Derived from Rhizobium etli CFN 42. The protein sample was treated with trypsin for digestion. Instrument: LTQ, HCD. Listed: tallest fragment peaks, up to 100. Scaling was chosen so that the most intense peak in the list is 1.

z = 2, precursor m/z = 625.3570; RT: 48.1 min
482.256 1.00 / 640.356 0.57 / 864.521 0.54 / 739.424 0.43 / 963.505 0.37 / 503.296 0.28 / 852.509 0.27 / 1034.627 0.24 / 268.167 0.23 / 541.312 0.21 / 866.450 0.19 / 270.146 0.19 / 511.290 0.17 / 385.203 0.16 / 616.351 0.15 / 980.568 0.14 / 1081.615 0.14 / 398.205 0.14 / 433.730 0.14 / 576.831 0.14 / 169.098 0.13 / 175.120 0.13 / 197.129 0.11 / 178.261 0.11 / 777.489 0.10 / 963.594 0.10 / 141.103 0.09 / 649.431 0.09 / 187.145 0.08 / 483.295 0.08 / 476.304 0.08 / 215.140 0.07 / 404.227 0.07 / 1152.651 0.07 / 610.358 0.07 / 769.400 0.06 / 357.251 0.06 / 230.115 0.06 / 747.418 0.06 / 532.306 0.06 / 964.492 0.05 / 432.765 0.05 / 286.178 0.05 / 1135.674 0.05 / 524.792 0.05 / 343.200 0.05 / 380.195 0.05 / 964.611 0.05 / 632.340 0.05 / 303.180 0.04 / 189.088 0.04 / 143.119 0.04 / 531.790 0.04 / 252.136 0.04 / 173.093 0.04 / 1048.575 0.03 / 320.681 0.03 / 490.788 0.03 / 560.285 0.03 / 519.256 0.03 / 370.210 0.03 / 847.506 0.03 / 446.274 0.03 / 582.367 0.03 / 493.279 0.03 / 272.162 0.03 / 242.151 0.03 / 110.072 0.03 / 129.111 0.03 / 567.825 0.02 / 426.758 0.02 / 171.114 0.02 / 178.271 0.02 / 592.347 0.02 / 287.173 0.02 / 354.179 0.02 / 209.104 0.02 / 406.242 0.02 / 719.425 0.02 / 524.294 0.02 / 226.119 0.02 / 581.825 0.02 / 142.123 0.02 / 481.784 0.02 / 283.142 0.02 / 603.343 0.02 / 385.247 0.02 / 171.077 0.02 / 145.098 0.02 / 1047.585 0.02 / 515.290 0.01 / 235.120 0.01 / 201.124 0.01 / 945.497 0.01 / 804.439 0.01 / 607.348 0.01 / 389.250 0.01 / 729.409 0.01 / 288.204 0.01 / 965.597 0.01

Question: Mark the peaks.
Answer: y1 = 175.120, y2 = 288.204, y3 = 389.250, y4 = 446.274, y5 = 503.296, y6 = 640.356, y6(2+) = 320.681, y7 = 739.424, y8 = 852.509, y8(2+) = 426.758, y9 = 980.568, y9(2+) = 490.788, y10 = 1081.615, y10(2+) = 541.312, y11 = 1152.651, y11(2+) = 576.831, b2 = 169.098, b3 = 270.146, b4 = 398.205, b5 = 511.290, b6 = 610.358, b7 = 747.418, b8 = 804.439, y9-H2O(2+) = 481.784, y10-H2O(2+) = 532.306, y11-H2O(2+) = 567.825, b3-H2O = 252.136, b4-H2O = 380.195, b5-H2O = 493.279, b6-H2O = 592.347, b7-H2O = 729.409, a2 = 141.103, a3 = 242.151, a4 = 370.210, a5 = 483.295, a6 = 582.367, a7 = 719.425, parent-H2O(2+) = 616.351, int. AT-CO = 145.098, int. AT = 173.093, int. TL-CO = 187.145, int. TL-H2O = 197.129, int. TL = 215.140, int. TQ = 230.115, int. GTL = 272.162, int. TQL = 343.200, imm. H = 110.072

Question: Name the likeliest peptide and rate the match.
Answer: PATQLVHGGTLR (prob. 99%)

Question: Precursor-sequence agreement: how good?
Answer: That is an error of +4.5 ppm, since the calculated m/z is 625.3542.

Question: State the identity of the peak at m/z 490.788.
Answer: m/z 490.788 is labelled y9(2+), which refers to the last 9 residues (QLVHGGTLR), charge 2+.